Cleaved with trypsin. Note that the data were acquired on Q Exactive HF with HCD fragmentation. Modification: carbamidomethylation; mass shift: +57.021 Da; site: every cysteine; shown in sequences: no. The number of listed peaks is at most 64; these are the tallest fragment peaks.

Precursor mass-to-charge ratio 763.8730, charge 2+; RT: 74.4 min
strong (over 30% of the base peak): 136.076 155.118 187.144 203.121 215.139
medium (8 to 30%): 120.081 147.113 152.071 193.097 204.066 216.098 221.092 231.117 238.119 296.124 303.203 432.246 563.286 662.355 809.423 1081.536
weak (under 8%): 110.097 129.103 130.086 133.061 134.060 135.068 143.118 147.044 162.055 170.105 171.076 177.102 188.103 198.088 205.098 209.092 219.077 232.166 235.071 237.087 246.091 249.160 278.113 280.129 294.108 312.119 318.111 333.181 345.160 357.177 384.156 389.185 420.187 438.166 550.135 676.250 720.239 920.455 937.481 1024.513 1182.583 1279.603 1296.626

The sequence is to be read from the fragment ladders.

Charge 2+ and m/z 763.8730 put the neutral mass of the precursor at 1525.731 Da.

In the y series, reading runs from the C-terminus and begins at water plus a proton (19.018):
y1 147.113: +128.095 = K
y? 303.203: +156.090 = a gap consistent with R, or G + V
y? 432.246: +129.043 = E
y? 563.286: +131.040 = M
y? 662.355: +99.069 = V
y? 809.423: +147.068 = F
y? 937.481: +128.058 = Q
y? 1024.513: +87.032 = S
y? 1081.536: +57.023 = G
y? 1182.583: +101.047 = T
y? 1296.626: +114.043 = N
Subtract the last y ion from the whole peptide (MH+): 230.11 = a gap consistent with M + V

b ions read from the N-terminal end; the starting point is a proton (1.007):
b2 231.117: +230.110 = a gap consistent with E + T, or M + V
b3 345.160: +114.043 = N

So far the sequence reads [230.110 Da]NTGSQFVME[156.090 Da]K, with masses in place of the unread parts.

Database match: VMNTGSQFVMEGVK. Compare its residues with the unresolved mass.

VM weighs 230.109, for the gap of 230.110.
GV weighs 156.090, for the gap of 156.090.
Whole peptide: calculated 1525.727 Da, measured 1525.731.

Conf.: 0.99
Identified fragments: {"a2": 203.12, "y5": 563.29, "imm(F)": 120.08, "y10": 1081.54, "y7": 809.42, "y1": 147.11, "b2": 231.12, "y3": 303.20, "y6": 662.36, "y4": 432.25, "y1-H2O": 129.10, "y1-NH3": 130.09, "y9": 1024.51, "y12": 1296.63, "y11": 1182.58, "b3": 345.16, "y12-NH3": 1279.60, "y8": 937.48, "y8-NH3": 920.46, "int(GSQF)": 420.19, "int(MEG)": 318.11}